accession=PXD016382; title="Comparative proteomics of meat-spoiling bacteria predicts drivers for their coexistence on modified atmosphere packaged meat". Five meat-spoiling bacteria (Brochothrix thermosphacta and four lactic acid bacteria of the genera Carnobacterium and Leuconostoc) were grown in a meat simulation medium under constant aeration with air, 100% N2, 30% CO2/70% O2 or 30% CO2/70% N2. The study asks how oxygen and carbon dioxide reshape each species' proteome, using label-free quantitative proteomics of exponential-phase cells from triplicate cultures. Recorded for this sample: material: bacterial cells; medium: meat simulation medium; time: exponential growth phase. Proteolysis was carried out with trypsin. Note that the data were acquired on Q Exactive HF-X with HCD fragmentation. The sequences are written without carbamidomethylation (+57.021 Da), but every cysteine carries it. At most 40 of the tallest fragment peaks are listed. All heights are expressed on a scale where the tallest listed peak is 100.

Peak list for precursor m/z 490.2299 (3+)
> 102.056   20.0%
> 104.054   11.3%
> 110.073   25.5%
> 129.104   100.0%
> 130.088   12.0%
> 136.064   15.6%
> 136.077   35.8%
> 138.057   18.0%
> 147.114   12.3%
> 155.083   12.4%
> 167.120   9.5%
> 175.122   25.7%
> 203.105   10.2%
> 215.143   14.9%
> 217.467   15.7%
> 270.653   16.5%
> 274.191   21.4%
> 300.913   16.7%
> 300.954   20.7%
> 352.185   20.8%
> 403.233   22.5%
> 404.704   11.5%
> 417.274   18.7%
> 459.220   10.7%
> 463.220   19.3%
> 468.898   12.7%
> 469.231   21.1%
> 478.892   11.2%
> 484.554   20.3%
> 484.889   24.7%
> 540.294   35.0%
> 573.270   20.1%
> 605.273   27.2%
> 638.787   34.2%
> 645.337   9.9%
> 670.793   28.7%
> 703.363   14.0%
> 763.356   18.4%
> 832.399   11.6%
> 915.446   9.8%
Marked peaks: 175.122 is y1+ +R | 274.191 is y2+ +V | 403.233 is y3+ +E | 540.294 is y4+ +H | 270.653 is y4++ | 703.363 is y5+ +Y | 352.185 is y5++ | 832.399 is y6+ +E | 605.273 is y9++ +TEM[Oxidation] | 670.793 is y10++ +M | 915.446 is y7-CH4SO+ | 573.270 is y9-CH4SO++ | 638.787 is b10-H2O++ | 468.898 is prec-CH4SO+++ | 484.554 is prec-NH3+++ | 102.056 is imm. E | 104.054 is imm. M | 110.073 is imm. H | 136.077 is imm. Y | 469.231 is prec-CH4SO+++ isotope | 484.889 is prec-NH3+++ isotope
What it could be: {"KMTEM[Oxidation]EYHEVR": "probable, 95%"}
Modified residues: oxidation on M5
Formula: C61H97N17O21S2
Calculated mass: 1467.6486 Da
Mass error: +13.1 ppm
Explained intensity: 56%
Bonds covered: 8 of 10
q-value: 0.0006
Neutral mass: 1467.668 Da
Residues the ladder does not order: T3-M5